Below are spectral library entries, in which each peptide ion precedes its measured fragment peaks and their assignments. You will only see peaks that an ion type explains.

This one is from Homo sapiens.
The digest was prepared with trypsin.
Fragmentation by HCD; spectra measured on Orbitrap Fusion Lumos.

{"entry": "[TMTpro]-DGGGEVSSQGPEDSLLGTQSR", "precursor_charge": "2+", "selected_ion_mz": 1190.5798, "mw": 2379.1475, "moz": [175.118, 262.150, 390.209, 420.241, 477.262, 491.256, 534.283, 548.278, 591.307, 661.362, 720.349, 774.445, 819.417, 861.478, 906.449, 976.503, 993.481, 1103.529, 1121.539, 1178.562, 1179.561, 1182.077, 1202.600, 1203.603, 1259.622, 1260.625, 1370.652, 1474.711, 1475.715, 1519.683, 1520.686, 1561.745, 1660.812, 1960.920], "abundance": [14, 7, 7, 63, 9, 8, 7, 31, 7, 15, 41, 9, 36, 100, 19, 16, 10, 12, 19, 11, 13, 58, 13, 15, 32, 36, 8, 13, 19, 19, 25, 21, 7, 17], "ion": ["y1", "y2", "y3", "b1", "b2", "y4", "b3", "y5", "b4", "y6", "b5", "y7", "b6", "y8", "b7", "y9", "b8", "b9-H2O", "b9", "b10", "b10 iso1", "precursor-NH3++", "y11", "y11 iso1", "y12", "y12 iso1", "y13-NH3", "y14", "y14 iso1", "b13", "b13 iso1", "y15", "y16", "y20"]}
Assignment confidence: near certain

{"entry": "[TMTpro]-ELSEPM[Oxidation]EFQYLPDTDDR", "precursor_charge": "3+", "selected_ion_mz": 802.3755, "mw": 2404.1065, "moz": [120.081, 136.076, 175.119, 213.087, 245.095, 264.134, 273.119, 276.134, 277.085, 290.146, 292.129, 305.214, 314.135, 359.654, 374.138, 387.165, 405.175, 405.213, 429.162, 434.257, 506.220, 521.206, 544.189, 547.341, 616.363, 621.247, 634.373, 649.265, 700.288, 701.273, 718.300, 735.421, 745.405, 763.415, 831.383, 860.467, 943.505, 994.446, 1007.503, 1072.547, 1104.493, 1105.479, 1108.552, 1122.504, 1136.545, 1219.613, 1269.572, 1283.614, 1381.593, 1398.614, 1411.671], "abundance": [9, 4, 16, 2, 19, 2, 2, 6, 4, 24, 2, 3, 1, 5, 33, 2, 3, 2, 2, 9, 22, 4, 2, 12, 5, 5, 15, 6, 1, 4, 64, 10, 12, 100, 23, 2, 3, 34, 7, 4, 3, 10, 1, 15, 12, 1, 10, 5, 2, 7, 3], "ion": ["imm(F)", "imm(Y)", "y1", "internal PD", "internal PM[Oxidation]", "internal QY-CO", "y2-NH3", "internal FQ", "internal M[Oxidation]E", "y2", "internal QY", "intact tag", "internal SEP", "y6++", "internal EPM[Oxidation]", "y3-H2O", "y3", "internal QYL", "internal PDTD", "b1", "y4", "internal PM[Oxidation]EF", "internal PDTDD", "b2", "b3-H2O", "y5", "b3", "internal PM[Oxidation]EFQ", "y6-H2O", "y6-NH3", "y6", "a4", "b4-H2O", "b4", "y7", "b5", "b6-CH4SO", "y8", "b6", "b7-CH4SO", "y9-H2O", "y9-NH3", "a7", "y9", "b7", "b8-CH4SO", "y10", "b8", "y11-NH3", "y11", "b9"]}
Assignment confidence: near certain

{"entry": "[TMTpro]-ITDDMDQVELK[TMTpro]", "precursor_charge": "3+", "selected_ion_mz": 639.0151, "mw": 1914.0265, "moz": [201.123, 211.107, 217.082, 219.080, 229.118, 231.061, 244.093, 247.074, 282.705, 305.214, 332.108, 362.102, 375.133, 390.303, 418.299, 451.320, 477.129, 519.346, 564.404, 634.374, 675.437, 693.447, 731.391, 749.400, 792.515, 852.445, 862.433, 880.440, 903.549, 977.457, 995.467, 1095.532, 1123.525, 1351.635], "abundance": [4, 2, 2, 2, 5, 2, 13, 8, 2, 8, 5, 5, 3, 3, 27, 68, 1, 12, 50, 15, 11, 57, 4, 100, 12, 3, 1, 36, 1, 2, 44, 4, 25, 1], "ion": ["internal VE-CO", "internal VE-H2O", "internal TD", "internal DM-CO", "internal VE", "internal DD", "internal DQ", "internal DM", "y2++", "intact tag", "internal TDD", "internal DDM", "internal MDQ", "a1", "b1", "y1", "internal DDMD", "b2", "y2", "b3", "y3-H2O", "y3", "b4-H2O", "b4", "y4", "a5", "b5-H2O", "b5", "y5-NH3", "b6-H2O", "b6", "a7", "b7", "b9"]}
Assignment confidence: near certain

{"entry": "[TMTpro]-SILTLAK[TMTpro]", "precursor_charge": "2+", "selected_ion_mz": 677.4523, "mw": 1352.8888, "moz": [305.214, 364.251, 392.246, 451.320, 477.335, 487.319, 504.347, 505.330, 522.357, 590.419, 618.414, 635.441, 668.445, 701.452, 719.462, 736.489, 804.550, 814.534, 832.545, 849.572, 903.582, 962.656], "abundance": [29, 7, 52, 100, 17, 8, 16, 53, 70, 7, 53, 66, 15, 18, 55, 59, 5, 26, 49, 52, 45, 21], "ion": ["intact tag", "a1", "b1", "y1", "a2", "b2-H2O", "y2-H2O", "b2", "y2", "a3", "b3", "y3", "precursor-H2O++", "b4-H2O", "b4", "y4", "a5", "b5-H2O", "b5", "y5", "b6", "y6"]}
Assignment confidence: near certain

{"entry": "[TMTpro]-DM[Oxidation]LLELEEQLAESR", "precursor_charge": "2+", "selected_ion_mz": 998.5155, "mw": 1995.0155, "moz": [175.119, 262.151, 305.214, 392.247, 420.242, 462.231, 503.279, 567.278, 575.315, 616.363, 680.362, 703.373, 729.447, 793.445, 832.416, 858.490, 922.487, 961.458, 966.516, 971.573, 989.510, 1035.572, 1074.542, 1100.616, 1164.614, 1203.585, 1229.659, 1293.657, 1316.669, 1357.717, 1429.753, 1512.790, 1576.787, 1670.878, 1803.896], "abundance": [2, 7, 1, 2, 8, 2, 2, 1, 2, 2, 2, 5, 3, 2, 5, 4, 3, 3, 100, 2, 2, 2, 6, 2, 2, 6, 2, 1, 5, 2, 4, 12, 2, 1, 1], "ion": ["y1", "y2", "intact tag", "a1", "b1", "y4", "b2-CH4SO", "b2", "y5", "b3-CH4SO", "b3", "y6", "b4-CH4SO", "b4", "y7", "b5-CH4SO", "b5", "y8", "precursor-CH4SO++", "b6-CH4SO", "precursor-H2O++", "b6", "y9", "b7-CH4SO", "b7", "y10", "b8-CH4SO", "b8", "y11", "b9-CH4SO", "y12", "y13-CH4SO", "y13", "b12-CH4SO", "b13-H2O"]}
Assignment confidence: near certain